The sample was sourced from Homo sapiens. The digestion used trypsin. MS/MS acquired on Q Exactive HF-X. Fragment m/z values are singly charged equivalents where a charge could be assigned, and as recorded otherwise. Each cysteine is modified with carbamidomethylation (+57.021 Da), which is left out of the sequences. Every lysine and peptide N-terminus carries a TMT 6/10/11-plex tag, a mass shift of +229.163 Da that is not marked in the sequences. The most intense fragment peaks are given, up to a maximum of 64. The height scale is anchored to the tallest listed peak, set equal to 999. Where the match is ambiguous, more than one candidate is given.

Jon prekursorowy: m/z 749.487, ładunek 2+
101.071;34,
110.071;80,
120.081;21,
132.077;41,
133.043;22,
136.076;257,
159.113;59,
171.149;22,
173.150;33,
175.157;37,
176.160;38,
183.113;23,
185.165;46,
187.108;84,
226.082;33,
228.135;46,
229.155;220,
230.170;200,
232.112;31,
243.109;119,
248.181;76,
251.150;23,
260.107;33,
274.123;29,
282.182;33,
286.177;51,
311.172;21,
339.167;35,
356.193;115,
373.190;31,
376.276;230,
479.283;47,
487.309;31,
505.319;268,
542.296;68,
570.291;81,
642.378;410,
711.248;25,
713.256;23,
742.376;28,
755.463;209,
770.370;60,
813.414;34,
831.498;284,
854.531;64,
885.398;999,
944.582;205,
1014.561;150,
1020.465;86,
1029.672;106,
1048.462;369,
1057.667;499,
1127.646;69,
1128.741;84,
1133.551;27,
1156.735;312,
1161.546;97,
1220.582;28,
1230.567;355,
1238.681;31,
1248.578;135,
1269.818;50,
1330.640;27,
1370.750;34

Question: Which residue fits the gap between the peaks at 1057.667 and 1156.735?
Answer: The gap comes to 99.068. The residue that fits is valine (V), residue mass 99.068.

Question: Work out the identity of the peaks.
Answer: 1057.667 [b5], 1156.735 [b6], 831.498 [b3], 229.155 [y2], 944.582 [b4], 230.170 [whole tag], 1029.672 [a5], 1128.741 [a6], 1269.818 [b7]

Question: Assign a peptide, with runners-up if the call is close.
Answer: EKDILVLPL
Match confidence: 0.95

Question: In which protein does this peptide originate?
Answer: Dehydrogenase/reductase SDR family member 7 (DHRS7, Q9Y394), residues 102 to 110.

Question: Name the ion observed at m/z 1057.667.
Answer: The peak at m/z 1057.667 is b5: the first 5 residues (EKDIL), charge 1+.

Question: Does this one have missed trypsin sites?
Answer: Missed sites: 1, after K2.

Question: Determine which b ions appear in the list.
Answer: b3, b4, b5, b6 and b7.